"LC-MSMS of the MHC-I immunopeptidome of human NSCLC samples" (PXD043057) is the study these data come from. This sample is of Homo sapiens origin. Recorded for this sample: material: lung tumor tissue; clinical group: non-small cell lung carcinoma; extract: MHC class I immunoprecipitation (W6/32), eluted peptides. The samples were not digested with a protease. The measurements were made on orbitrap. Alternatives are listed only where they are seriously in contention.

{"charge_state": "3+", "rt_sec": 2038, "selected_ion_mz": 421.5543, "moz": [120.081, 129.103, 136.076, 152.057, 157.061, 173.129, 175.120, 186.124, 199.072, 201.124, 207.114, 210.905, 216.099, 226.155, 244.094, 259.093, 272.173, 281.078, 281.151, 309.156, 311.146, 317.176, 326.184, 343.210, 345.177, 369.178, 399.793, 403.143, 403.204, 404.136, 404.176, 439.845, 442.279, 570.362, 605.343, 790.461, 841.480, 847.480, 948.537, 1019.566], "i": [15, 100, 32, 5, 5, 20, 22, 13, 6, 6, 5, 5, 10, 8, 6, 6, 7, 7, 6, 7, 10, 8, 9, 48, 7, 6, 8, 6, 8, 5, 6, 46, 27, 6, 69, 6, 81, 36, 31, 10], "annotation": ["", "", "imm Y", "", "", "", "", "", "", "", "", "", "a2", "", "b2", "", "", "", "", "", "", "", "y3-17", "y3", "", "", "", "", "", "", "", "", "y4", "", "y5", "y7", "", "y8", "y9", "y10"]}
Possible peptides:
  NEATGGKYVPRA (0.99)
Modifications: none; Elemental formula: C54H87N17O18; Monoisotopic mass: 1261.6415 Da; Precursor error: -0.3 ppm; Matched intensity: 39%; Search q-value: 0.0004; Precursor neutral mass: 1261.641 Da; Residues whose order the peaks leave open: N1-E2, G6-K7, P10-A12